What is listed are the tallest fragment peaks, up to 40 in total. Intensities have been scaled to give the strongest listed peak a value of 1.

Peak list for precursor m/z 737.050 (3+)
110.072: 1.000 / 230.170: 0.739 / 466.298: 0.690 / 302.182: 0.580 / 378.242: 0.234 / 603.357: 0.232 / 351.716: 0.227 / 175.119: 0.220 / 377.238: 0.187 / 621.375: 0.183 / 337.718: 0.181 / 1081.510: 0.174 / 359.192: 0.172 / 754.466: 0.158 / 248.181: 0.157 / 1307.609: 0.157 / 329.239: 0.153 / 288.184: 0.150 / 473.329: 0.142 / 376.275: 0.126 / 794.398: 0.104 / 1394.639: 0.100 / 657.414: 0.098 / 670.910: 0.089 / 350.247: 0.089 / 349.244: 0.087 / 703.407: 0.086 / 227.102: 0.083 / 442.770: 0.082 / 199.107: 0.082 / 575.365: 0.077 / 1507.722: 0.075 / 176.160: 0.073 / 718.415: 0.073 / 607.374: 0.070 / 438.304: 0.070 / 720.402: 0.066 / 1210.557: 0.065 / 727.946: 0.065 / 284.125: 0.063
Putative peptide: (tmt)-VHHVLSPEGTEAC(cam)FQLR 0.99
PTMs: a TMT 6/10/11-plex tag on the N-terminus and carbamidomethylation on C13
Formula: C94[13C]4H154N27[15N]O28S
Intensity explained: 67%
Cleavages seen: 10 of 16
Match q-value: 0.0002
Organism: Canis lupus
Measured neutral mass: 2208.128 Da
Order not shown by the fragments: G9-E11, A12-L16
Assigned peaks:
* 110.072 = imm. H
* 230.170 = whole tag
* 466.298 = b2
* 302.182 = b3++
* 603.357 = b3
* 351.716 = b4++
* 175.119 = y1
* 1081.510 = y9
* 1307.609 = y11
* 329.239 = b1
* 794.398 = y6
* 1394.639 = y12
* 227.102 = int PE
* 442.770 = b6-H2O++
* 199.107 = int PE-CO
* 575.365 = a3
* 1507.722 = y13
* 438.304 = a2
* 1210.557 = y10
* 284.125 = int PEG

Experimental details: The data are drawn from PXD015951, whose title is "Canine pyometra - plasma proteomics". Source organism: Canis lupus familiaris. Recorded for this sample: material: blood plasma. The proteins had been digested by trypsin. Acquired on Q Exactive Plus.